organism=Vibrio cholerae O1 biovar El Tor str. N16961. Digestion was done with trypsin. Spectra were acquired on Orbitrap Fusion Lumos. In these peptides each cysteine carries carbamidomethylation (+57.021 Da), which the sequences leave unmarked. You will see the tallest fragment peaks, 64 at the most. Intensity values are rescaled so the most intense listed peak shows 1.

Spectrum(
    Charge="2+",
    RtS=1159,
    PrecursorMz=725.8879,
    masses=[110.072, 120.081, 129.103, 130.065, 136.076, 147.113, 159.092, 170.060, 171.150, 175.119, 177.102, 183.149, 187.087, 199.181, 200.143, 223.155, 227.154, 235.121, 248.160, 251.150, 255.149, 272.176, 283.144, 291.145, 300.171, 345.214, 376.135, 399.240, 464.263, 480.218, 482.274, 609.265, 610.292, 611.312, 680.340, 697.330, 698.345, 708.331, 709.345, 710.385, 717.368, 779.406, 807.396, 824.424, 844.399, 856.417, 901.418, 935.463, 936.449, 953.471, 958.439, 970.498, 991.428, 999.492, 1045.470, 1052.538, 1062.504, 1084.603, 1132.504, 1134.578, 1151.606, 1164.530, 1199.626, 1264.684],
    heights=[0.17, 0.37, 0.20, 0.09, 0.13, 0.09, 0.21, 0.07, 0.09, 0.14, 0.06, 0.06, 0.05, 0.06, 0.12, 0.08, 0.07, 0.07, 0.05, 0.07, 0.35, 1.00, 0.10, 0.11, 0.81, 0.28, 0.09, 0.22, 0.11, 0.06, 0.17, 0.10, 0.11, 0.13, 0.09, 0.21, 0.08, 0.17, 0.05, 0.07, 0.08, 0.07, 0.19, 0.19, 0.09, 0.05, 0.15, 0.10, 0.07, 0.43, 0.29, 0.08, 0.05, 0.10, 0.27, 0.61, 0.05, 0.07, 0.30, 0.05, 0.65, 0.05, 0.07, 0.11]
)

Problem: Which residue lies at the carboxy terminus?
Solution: That is lysine (K).

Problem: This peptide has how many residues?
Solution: Residue count: 12.

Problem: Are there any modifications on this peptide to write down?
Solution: No, nothing to report.

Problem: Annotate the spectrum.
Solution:
y1 147.11
y2 248.16
y3 345.21
y4 482.27
y5 611.31
y6 710.39
y7 824.42
y8 953.47
y9 1052.54
y10 1151.61
y11 1264.68
b2 300.17
b3 399.24
y1-H2O 129.10
y4-H2O 464.26
y7-NH3 807.40
y8-H2O 935.46
y8-NH3 936.45
y10-NH3 1134.58
a2 272.18
p-NH3++ 717.37
internal-HP 235.12
internal-NVEH 480.22
immonium H 110.07
immonium W 159.09

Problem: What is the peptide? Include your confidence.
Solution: WLVVENVEHPTK
Confidence in the match: firm, 99%

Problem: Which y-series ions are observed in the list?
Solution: y1, y2, y3, y4, y5, y6, y7, y8, y9, y10 and y11.

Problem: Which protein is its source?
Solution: Transcription termination/antitermination protein NusA (nusA, Q9KU81), residues 62 to 73.

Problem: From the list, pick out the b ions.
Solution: b2 and b3.

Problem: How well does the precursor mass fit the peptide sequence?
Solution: The deviation from the calculated m/z of 725.8881 is -0.3 ppm.